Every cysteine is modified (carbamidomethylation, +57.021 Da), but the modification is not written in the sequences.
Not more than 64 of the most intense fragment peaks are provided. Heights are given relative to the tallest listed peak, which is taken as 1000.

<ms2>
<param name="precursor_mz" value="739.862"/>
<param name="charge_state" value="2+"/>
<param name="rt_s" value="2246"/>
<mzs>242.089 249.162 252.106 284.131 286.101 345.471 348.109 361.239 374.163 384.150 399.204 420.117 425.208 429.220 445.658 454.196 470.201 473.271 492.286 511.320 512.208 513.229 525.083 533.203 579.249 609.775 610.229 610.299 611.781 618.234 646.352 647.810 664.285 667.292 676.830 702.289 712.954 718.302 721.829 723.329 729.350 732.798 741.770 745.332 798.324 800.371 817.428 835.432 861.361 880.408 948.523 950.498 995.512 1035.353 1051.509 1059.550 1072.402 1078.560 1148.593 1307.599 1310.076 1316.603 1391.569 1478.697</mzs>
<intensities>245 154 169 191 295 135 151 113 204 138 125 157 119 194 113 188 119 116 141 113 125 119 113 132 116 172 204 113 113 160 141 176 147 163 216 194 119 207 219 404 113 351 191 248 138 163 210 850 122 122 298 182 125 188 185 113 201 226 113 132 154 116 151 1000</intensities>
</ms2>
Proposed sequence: GEGSAELTNQMITK, 0.90
Modifications: none
Calculated monoisotopic mass: 1477.7083 Da
Backbone bonds with an ion: 6 of 13
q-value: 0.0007
Precursor neutral mass: 1477.709 Da
Order taken from the database: G1-S4, A5-E6, N9-Q10, I12-K14
Identified fragments: y7 at 835.432, y8 at 948.523, b8 at 745.332, y7-H2O at 817.428, y4 at 492.286, b5-H2O at 384.150, y3 at 361.239, y9-H2O at 1059.550, y10 at 1148.593

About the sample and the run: The proteins had been digested by trypsin. The instrument was timsTOF Pro.